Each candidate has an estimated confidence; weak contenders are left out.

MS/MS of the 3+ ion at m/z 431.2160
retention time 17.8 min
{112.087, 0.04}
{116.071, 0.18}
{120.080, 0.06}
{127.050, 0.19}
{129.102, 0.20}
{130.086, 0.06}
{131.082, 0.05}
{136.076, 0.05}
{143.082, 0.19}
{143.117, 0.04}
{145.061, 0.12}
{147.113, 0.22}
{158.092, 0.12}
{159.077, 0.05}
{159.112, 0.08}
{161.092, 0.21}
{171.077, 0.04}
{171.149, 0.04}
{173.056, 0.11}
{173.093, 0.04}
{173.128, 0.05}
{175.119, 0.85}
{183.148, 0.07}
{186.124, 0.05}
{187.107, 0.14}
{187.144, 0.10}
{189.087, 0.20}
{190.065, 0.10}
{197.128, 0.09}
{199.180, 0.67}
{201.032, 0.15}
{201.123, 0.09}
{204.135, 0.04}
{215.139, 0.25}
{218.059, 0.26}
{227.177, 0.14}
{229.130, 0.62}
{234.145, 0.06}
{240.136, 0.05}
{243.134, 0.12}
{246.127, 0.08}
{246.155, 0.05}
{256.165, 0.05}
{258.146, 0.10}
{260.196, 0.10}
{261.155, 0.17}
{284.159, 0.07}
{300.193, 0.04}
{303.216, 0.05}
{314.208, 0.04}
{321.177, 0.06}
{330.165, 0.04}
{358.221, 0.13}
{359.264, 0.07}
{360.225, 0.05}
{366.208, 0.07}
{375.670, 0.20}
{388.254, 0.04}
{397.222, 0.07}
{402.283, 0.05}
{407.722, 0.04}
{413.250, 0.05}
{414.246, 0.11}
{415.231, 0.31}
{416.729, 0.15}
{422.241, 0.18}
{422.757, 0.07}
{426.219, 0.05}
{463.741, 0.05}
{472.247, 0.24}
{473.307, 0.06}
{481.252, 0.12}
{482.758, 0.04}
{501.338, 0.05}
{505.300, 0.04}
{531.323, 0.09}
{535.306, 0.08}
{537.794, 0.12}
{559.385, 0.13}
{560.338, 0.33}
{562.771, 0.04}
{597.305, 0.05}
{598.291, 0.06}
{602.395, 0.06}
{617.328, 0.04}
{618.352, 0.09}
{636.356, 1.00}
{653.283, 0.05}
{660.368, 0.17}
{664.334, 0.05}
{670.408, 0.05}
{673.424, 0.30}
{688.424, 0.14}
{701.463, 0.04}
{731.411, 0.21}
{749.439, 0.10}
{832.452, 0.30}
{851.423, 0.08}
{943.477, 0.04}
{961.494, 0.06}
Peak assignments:
175.119 → y1+ +R
303.216 → y2+ +K
402.283 → y3+ +V
531.323 → y4+ +E
660.368 → y5+ +E
731.411 → y6+ +A
366.208 → y6++
832.452 → y7+ +T
416.729 → y7++
961.494 → y8+ +E
481.252 → y8++
537.794 → y9++ +L
218.059 → b2+ +GC(cam)
158.092 → y1-NH3+
407.722 → y7-H2O++
943.477 → y8-H2O+
472.247 → y8-H2O++
190.065 → a2+
112.087 → R-NH3 immonium
Rank 1: GC(cam)LETAEEVKR, probability 99%
Elemental formula: C52H90N16O20S | Theoretical neutral mass: 1290.6238 Da | Error: +1.8 ppm | Backbone bonds with an ion: 9 of 10 | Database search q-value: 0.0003 | From protein: Myosin-9 (MYH9, P35579) | Residues: 1378-1388 | Taxon: Homo sapiens | Measured neutral mass: 1290.626 Da | Specificity: one end was not made by the enzyme | Order not shown by the fragments: G1-C2

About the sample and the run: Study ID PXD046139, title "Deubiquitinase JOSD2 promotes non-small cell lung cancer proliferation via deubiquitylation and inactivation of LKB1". Material from Homo sapiens was analysed. The study asks how the deubiquitinase JOSD2 promotes non-small cell lung cancer growth, and it identifies LKB1 as a substrate whose kinase activity JOSD2 suppresses. Experimental condition: material: cell lysate affinity pull-down. The proteins had been digested by trypsin. Precursors were fragmented using HCD; instrument: Q Exactive Plus.